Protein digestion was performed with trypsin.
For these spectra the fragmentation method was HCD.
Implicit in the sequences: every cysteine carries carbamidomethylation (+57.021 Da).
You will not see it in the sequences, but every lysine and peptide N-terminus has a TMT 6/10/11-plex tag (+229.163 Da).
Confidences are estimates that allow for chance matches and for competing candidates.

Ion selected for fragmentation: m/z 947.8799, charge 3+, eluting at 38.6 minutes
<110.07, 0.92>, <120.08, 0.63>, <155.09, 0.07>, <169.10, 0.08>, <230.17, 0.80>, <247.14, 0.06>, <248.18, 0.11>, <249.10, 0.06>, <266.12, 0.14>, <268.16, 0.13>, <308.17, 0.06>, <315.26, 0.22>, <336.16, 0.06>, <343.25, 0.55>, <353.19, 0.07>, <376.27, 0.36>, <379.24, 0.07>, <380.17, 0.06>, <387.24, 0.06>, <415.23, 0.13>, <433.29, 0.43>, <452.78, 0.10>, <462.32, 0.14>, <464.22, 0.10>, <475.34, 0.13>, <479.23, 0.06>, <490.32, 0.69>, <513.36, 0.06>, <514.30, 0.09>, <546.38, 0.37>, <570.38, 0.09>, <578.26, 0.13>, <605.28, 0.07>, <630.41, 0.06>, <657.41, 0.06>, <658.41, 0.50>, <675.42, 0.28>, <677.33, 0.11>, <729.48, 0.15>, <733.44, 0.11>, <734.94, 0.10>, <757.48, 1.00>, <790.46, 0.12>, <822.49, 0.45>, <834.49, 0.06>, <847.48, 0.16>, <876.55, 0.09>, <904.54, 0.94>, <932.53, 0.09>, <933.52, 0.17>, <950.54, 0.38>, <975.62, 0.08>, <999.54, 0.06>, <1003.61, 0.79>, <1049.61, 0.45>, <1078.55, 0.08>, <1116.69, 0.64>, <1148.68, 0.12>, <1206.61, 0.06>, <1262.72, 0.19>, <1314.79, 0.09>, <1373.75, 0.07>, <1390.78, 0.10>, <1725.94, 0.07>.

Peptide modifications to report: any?
No modifications to list.

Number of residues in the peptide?
21 residues long.

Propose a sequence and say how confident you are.
LFPAVFVLPTHQNVVQFELGK (secure)

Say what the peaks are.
{"b(5)": 757.48, "b(6)": 904.54, "immonium H": 110.07, "cleaved tag": 230.17, "b(7)": 1003.61, "b(2)": 490.32, "b(8)": 1116.69, "immonium F": 120.08, "b(1)": 343.25, "b(4)": 658.41, "y(7)": 1049.61, "y(5)": 822.49, "y(2)": 433.29, "y(6)": 950.54, "y(3)": 546.38, "y(1)": 376.27, "y(4)": 675.42, "a(1)": 315.26, "y(9)": 1262.72, "y(6)-NH3": 933.52, "b(13)++": 847.48, "a(5)": 729.48, "internal HQ": 266.12, "a(2)": 462.32, "internal FPAV": 415.23, "internal PAV": 268.16, "internal PTHQN": 578.26, "y(8)": 1148.68, "b(12)++": 790.46, "internal PTHQNV": 677.33, "y(10)": 1390.78, "internal PTHQ": 464.22, "b(10)": 1314.79, "internal PAVFV": 514.30, "a(6)": 876.55, "y(6)-H2O": 932.53, "internal PA": 169.10, "a(7)": 975.62, "y(13)": 1725.94, "y(10)-NH3": 1373.75, "a(4)": 630.41, "internal VF": 247.14, "internal HQN": 380.17, "y(4)-H2O": 657.41, "internal HQNV": 479.23, "internal PTH": 336.16}

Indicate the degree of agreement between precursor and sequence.
The computed m/z is 947.8859; the error is therefore -6.3 ppm.

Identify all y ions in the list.
y1, y2, y3, y4, y5, y6, y7, y8, y9, y10 and y13.

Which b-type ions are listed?
b1, b2, b4, b5, b6, b7, b8, b10, b12 and b13.

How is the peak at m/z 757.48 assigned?
m/z 757.48 represents b(5), namely the first 5 residues (LFPAV), charge 1+.